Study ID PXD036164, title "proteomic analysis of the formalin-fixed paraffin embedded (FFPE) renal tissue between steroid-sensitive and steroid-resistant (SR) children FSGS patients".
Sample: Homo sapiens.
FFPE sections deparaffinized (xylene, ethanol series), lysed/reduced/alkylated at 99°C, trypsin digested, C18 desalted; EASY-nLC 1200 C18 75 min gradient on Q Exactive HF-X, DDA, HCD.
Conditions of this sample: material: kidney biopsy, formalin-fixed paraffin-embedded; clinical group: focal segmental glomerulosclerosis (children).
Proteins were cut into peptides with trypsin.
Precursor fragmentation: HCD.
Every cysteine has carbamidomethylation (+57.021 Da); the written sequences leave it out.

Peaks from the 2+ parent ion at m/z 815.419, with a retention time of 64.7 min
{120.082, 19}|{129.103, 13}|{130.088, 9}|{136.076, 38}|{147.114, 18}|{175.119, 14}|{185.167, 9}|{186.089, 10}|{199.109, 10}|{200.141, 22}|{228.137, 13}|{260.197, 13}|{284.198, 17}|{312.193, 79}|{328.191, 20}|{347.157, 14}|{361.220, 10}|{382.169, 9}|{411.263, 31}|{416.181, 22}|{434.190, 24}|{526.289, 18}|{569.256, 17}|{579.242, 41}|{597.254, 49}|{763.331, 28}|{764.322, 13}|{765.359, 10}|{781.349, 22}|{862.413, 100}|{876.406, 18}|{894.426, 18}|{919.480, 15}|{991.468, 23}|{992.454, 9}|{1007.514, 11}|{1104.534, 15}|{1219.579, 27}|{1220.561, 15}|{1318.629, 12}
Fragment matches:
* 175.119 = y1 +R
* 361.220 = y3 +SV
* 765.359 = y7
* 862.413 = y8 +P
* 991.468 = y9 +E
* 1104.534 = y10 +L
* 1219.579 = y11 +D
* 1318.629 = y12 +V
* 199.109 = b2 +[Formyl]-AV
* 312.193 = b3 +L
* 411.263 = b4 +V
* 526.289 = b5 +D
* 284.198 = a3
* 328.191 = int. LVD
Proposed peptides:
  [Formyl]-AVLVDLEPGTMDSVR, 90%
Modifications: formylation on the N-terminus
Formula: C69H116N18O25S
Calculated monoisotopic mass: 1628.8080 Da
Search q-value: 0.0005
Neutral mass: 1628.823 Da
Stretches of unproven order: A1-V2, G9-D12, S13-V14